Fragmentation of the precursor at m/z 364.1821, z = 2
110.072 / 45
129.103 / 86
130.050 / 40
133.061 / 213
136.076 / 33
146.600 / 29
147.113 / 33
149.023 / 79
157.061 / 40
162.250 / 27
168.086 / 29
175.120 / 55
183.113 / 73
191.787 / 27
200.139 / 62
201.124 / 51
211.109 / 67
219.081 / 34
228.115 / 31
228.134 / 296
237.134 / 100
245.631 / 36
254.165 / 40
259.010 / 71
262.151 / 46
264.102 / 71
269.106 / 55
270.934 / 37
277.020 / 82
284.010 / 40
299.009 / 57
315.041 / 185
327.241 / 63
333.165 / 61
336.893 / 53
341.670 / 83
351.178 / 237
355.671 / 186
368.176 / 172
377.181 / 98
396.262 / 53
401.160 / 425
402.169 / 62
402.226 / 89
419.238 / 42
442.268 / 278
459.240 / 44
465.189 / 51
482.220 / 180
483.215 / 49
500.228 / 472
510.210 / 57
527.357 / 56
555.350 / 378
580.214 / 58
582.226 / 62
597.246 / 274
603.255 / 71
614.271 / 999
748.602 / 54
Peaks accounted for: {"133.061": "y1+ +N", "264.102": "y2+ +M", "401.160": "y3+ +H", "500.228": "y4+ +V", "614.271": "y5+ +N", "228.134": "b2+ +LN", "482.220": "y4-H2O+", "597.246": "y5-NH3+", "211.109": "b2-NH3+", "200.139": "a2+", "355.671": "parent-NH3++", "237.134": "internal-VH", "269.106": "internal-HM", "351.178": "internal-NVH", "368.176": "internal-VHM", "110.072": "immonium H"}
Peptide: LNVHMN
Est. probability: 0.98
Mods: none | Chemical formula: C30H50N10O9S | Calculated mass: 726.3483 Da | Precursor mass error: +1.9 ppm | Backbone bonds with an ion: 5 of 5

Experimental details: The origin of the sample is Homo sapiens. Dissociation method: HCD.